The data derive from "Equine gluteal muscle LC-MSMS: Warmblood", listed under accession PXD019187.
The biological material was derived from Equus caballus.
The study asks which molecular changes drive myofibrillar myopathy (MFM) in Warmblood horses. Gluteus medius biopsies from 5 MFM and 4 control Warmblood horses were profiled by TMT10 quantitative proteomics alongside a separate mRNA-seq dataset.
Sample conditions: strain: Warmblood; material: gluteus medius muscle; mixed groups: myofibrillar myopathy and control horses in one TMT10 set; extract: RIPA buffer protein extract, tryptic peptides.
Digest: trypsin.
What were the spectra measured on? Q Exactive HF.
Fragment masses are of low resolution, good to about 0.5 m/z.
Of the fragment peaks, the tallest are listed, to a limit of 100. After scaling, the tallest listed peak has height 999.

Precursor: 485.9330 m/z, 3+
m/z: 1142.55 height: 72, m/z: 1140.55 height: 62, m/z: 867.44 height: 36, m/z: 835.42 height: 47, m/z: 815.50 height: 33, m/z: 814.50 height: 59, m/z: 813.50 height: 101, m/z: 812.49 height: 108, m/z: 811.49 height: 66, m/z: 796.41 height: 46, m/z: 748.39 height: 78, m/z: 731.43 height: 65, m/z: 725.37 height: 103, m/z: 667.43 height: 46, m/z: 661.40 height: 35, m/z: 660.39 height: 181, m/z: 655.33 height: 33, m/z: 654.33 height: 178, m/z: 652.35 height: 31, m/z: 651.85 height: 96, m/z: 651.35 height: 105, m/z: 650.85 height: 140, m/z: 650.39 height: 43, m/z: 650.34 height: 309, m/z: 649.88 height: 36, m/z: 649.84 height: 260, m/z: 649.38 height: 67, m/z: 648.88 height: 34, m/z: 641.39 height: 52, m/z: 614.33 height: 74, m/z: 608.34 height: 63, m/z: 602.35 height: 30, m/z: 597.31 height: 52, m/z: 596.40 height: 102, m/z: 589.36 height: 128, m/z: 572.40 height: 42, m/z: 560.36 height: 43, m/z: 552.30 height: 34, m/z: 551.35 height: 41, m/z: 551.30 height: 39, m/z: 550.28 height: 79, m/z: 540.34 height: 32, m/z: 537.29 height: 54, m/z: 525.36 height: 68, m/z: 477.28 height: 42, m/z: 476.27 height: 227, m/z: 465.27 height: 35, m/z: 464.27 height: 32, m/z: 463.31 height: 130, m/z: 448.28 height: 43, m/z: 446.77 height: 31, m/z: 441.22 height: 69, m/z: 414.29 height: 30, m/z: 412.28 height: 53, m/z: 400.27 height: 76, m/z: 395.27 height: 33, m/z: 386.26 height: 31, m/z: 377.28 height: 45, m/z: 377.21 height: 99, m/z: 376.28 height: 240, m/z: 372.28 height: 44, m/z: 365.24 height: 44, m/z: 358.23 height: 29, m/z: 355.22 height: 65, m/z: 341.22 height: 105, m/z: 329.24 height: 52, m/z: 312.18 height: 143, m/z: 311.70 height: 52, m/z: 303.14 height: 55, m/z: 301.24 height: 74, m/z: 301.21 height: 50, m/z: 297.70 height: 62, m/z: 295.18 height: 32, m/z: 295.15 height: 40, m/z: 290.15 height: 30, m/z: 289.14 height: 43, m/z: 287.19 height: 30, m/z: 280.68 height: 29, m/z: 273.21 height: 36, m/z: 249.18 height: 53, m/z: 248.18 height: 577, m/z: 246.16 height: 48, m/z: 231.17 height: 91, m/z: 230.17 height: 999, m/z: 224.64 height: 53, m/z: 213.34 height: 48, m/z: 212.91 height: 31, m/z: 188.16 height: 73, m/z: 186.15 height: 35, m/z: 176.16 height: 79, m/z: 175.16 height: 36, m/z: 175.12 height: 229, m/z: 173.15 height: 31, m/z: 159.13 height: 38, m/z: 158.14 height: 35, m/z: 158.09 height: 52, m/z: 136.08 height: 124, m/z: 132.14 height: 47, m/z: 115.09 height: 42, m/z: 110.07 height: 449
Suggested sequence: (tmt)-VFISANPEGHR
Posterior probability: 0.95
Mods: a TMT 6/10/11-plex tag on the N-terminus; Mass error: -4.2 ppm; Share of listed intensity explained: 16%; Cleavages seen: 5 of 10; Protein match: Uncharacterized protein (A0A9L0RNQ6); Residues: 133-143; Taxon: Equus caballus
Fragment assignments: 110.07 immonium H, 175.12 y1, 476.27 b2, 312.18 y2, 589.36 b3, 301.24 a1, 329.24 b1, 448.28 a2, 477.28 b2 isotope, 867.44 y8